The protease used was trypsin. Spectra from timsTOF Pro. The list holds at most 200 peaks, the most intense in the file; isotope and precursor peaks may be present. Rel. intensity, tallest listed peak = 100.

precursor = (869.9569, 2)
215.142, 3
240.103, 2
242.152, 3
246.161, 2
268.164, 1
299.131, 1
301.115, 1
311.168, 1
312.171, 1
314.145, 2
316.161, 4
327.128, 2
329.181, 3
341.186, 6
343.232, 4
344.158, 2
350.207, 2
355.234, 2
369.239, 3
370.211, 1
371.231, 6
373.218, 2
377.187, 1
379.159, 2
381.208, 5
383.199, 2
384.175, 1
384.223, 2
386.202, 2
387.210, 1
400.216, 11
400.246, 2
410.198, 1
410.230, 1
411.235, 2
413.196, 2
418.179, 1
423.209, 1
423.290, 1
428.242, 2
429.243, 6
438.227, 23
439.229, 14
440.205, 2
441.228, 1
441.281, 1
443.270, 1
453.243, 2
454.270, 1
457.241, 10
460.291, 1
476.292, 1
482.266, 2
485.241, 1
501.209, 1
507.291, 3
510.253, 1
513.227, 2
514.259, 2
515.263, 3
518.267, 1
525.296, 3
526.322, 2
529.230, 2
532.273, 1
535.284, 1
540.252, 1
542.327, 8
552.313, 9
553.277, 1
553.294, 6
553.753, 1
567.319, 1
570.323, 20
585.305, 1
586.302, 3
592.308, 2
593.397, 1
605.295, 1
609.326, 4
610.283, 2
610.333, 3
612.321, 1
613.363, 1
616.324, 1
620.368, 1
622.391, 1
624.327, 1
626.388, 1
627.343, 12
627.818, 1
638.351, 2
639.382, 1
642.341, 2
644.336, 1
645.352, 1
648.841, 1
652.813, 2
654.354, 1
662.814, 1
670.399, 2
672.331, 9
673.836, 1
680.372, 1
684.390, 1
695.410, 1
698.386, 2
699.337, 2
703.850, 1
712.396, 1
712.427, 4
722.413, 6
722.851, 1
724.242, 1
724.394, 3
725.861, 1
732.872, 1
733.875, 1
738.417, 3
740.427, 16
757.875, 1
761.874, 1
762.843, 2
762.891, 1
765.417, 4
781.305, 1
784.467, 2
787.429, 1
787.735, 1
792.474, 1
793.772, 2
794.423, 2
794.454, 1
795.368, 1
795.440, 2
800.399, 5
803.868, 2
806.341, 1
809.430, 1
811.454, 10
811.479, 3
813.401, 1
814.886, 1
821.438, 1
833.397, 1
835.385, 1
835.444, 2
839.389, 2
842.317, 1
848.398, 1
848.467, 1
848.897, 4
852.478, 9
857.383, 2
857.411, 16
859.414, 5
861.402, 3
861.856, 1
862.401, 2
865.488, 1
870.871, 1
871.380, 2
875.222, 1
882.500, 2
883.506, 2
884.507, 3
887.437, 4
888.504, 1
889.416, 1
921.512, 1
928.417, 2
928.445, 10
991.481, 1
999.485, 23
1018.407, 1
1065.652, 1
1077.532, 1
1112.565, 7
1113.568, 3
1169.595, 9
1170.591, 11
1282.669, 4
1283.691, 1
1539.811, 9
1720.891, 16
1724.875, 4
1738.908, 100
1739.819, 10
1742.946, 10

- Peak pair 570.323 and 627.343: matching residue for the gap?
  The gap equals 57.020 and corresponds to glycine (G), which has a residue mass of 57.021.

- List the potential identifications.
  1. AQGSLIGIAAGQSFGSFK (confident, 99%)

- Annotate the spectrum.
    381.208 y3
  438.227 y4
  585.305 y5
  672.331 y6
  800.399 y7
  857.411 y8
  928.445 y9
  999.485 y10
  1112.565 y11
  1169.595 y12
  1282.669 y13
  698.386 y14++
  1539.811 y16
  344.158 b4
  457.241 b5
  570.323 b6
  627.343 b7
  740.427 b8
  811.479 b9
  882.500 b10
  839.389 y8-H2O
  327.128 b4-NH3
  440.205 b5-NH3
  552.313 b6-H2O
  553.294 b6-NH3
  609.326 b7-H2O
  722.413 b8-H2O
  794.423 b9-NH3
  865.488 b10-NH3
  921.512 b11-H2O
  1283.691 b14-H2O
  316.161 a4
  429.243 a5
  542.327 a6
  712.427 a8
  1738.908 precursor
  355.234 int(IGIA)
  379.159 int(SFGS)
  386.202 int(QGSL)
  439.229 y4 13C
  610.333 b7-H2O 13C
  883.506 b10 13C
  1113.568 y11 13C
  1170.591 y12 13C